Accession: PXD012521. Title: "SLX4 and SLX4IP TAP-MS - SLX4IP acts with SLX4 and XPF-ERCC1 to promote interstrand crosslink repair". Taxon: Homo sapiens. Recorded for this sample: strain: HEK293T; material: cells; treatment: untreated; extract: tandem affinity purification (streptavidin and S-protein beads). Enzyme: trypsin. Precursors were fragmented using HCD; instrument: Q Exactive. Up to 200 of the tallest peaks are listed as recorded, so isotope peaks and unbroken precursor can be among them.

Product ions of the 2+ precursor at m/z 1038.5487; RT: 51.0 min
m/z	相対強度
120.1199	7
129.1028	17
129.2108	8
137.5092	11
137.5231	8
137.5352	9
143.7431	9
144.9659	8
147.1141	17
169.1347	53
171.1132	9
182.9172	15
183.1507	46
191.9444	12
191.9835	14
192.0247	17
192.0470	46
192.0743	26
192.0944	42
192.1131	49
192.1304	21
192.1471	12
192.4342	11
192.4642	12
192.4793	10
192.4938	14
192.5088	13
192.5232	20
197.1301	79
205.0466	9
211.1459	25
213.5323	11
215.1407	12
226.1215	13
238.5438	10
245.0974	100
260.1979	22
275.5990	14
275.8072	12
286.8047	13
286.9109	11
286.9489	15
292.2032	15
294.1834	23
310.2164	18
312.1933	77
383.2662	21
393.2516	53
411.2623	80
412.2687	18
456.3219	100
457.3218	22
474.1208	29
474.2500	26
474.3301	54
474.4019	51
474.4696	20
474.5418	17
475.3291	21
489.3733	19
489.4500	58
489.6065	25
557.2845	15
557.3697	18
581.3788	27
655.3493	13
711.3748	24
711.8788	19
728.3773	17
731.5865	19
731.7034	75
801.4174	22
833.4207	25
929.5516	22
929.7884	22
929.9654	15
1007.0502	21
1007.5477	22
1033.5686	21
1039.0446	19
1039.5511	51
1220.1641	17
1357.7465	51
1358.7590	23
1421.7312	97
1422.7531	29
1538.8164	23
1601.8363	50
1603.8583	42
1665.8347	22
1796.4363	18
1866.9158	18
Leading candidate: VPITPM(ox)PQYSIM(ox)ETPVLK (prob. 0.99)
Modified residues: oxidation on M6 and oxidation on M12 | Molecular formula: C94H154N20O28S2 | Calculated mass: 2075.0683 Da | Precursor mass error: +7.0 ppm | Share of listed intensity explained: 40% | From protein: Structure-specific endonuclease subunit SLX4 (SLX4, Q8IY92) | Taxon: Homo sapiens | Measured neutral mass: 2075.083 Da | Order taken from the database: V1-P2, P5-M6, P7-Y9, S10-E13, P15-V16
Peak identities: y1-H2O 129.1028; y1 147.1141; a2 169.1347; b2 197.1301; y2 260.1979; b3-H2O 292.2032; internal PIT-H2O 294.1834; b3 310.2164; internal PIT 312.1933; a4 383.2662; b4-H2O 393.2516; b4 411.2623; b4 M+1 412.2687; y4 456.3219; y4 M+1 457.3218; y5 557.3697; b6 655.3493; y12++ 711.3748; y12++ M+1 711.8788; y14-CH4SO++ 801.4174; y14++ 833.4207; y9 1033.5686; y12-CH4SO 1357.7465; y12-CH4SO M+1 1358.7590; y12 1421.7312; y14-CH4SO 1601.8363; y14 1665.8347